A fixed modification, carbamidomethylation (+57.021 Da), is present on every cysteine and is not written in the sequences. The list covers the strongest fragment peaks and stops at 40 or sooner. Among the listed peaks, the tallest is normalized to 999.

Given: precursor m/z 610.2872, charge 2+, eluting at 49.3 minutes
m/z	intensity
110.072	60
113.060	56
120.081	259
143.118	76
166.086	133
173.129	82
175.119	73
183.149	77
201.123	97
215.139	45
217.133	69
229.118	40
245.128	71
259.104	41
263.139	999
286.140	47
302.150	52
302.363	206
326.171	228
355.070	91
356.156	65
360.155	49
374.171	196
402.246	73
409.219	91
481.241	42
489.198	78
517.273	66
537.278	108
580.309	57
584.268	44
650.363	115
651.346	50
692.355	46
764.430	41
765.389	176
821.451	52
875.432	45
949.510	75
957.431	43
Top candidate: GSNPIDPFEPF, probability 99%
Mods: none; Elemental formula: C57H78N12O18; Precursor error: +3.4 ppm; Matched intensity: 54%; Bond coverage: 5 of 10; Precursor neutral mass: 1218.560 Da; Order not shown by the fragments: G1-N3, I5-D6, P7-E9
Matched peaks: 263.139 y2 | 120.081 Imm-F | 326.171 internal PID | 374.171 y3-18 | 166.086 y1 | 201.123 internal ID-28 | 489.198 internal DPFE | 245.128 y2-18 | 356.156 b4 | 360.155 internal DPF | 584.268 b6 | 957.431 b9 | 259.104 b3 | 229.118 internal ID

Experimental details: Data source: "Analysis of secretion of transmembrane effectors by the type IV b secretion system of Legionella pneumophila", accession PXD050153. Organism(s): Legionella pneumophila. The protease here was trypsin. Spectra were acquired by HCD fragmentation; the instrument was Q Exactive.